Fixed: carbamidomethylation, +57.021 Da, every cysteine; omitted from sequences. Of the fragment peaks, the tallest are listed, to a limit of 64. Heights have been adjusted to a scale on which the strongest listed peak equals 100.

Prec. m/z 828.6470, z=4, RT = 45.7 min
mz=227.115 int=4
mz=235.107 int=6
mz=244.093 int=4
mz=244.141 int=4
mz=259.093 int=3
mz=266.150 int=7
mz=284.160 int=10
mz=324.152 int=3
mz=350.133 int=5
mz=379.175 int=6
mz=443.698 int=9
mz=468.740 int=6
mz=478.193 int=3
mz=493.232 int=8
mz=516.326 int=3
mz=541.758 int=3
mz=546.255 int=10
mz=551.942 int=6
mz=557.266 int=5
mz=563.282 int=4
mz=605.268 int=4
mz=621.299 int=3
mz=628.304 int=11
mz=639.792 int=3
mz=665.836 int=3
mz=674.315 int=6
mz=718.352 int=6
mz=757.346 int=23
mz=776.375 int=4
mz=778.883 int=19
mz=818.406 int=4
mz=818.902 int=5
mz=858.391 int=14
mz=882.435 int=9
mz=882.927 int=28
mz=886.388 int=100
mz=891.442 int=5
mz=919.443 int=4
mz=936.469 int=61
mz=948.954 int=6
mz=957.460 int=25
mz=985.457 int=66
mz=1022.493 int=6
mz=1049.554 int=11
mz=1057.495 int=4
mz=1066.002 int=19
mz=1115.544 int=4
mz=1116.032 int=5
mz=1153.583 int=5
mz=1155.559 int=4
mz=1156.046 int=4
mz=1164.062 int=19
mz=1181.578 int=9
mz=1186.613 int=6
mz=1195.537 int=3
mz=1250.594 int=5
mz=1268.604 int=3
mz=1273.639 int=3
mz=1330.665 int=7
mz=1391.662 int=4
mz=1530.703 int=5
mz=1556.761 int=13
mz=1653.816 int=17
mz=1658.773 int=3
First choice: SRPSEAEEVPVSFDQPPEGSHLPCYNKVR
Confidence in the match: secure, 99%
Mods: only the fixed ones | Chemical formula: C143H219N41O48S | Theoretical neutral mass: 3310.5677 Da | Error: -2.7 ppm | Bond coverage: 19 of 28 | Protein: CapZ-interacting protein (RCSD1, Q6JBY9) | Observed mass: 3310.559 Da
Peak labels: {"b2-NH3": 227.12, "internal SF": 235.11, "internal DQ": 244.09, "b2": 244.14, "internal EE": 259.09, "internal PVS-H2O": 266.15, "internal PVS": 284.16, "internal PPE": 324.15, "internal SFD": 350.13, "b7^2": 379.18, "b8^2": 443.70, "y7^2": 468.74, "internal SFDQ": 478.19, "b9^2": 493.23, "y4": 516.33, "b10^2": 541.76, "internal PVSFD": 546.26, "y14^3": 551.94, "b5": 557.27, "internal PPEGSH": 605.27, "internal PEGSHL": 621.30, "b6": 628.30, "y11^2": 665.84, "internal PVSFDQ": 674.32, "b7": 757.35, "y20^3": 776.38, "y13^2": 778.88, "y14-H2O^2": 818.41, "y14-NH3^2": 818.90, "a8": 858.39, "y15-H2O^2": 882.44, "y15-NH3^2": 882.93, "b8": 886.39, "y15^2": 891.44, "y7-NH3": 919.44, "y7": 936.47, "y16^2": 948.95, "a9": 957.46, "b9": 985.46, "y17^2": 1022.49, "y8": 1049.55, "y18-NH3^2": 1057.50, "y18^2": 1066.00, "y19^2": 1115.54, "a11": 1153.58, "y20-NH3^2": 1155.56, "y20^2": 1164.06, "b11": 1181.58, "y9": 1186.61, "b12-H2O": 1250.59, "b12": 1268.60, "y10": 1273.64, "y11": 1330.67, "b14": 1530.70, "y13": 1556.76, "y14": 1653.82, "b15": 1658.77}

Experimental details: The biological material was derived from Homo sapiens. Proteomic study of a single rheumatoid arthritis patient with inadequate response to DMARDs, sampled before and after 4 months of IL6 receptor inhibition with tocilizumab. Five leukocyte populations (CD14, CD4, CD8, CD19, CD56) were isolated by positive enrichment and profiled, with three replicate runs per population and time point. Experimental condition: clinical group: rheumatoid arthritis; material: CD14+ monocytes; method: LC-MS/MS Q Exactive. Enzyme used for proteolysis: trypsin. Tandem mass spectra were obtained by HCD.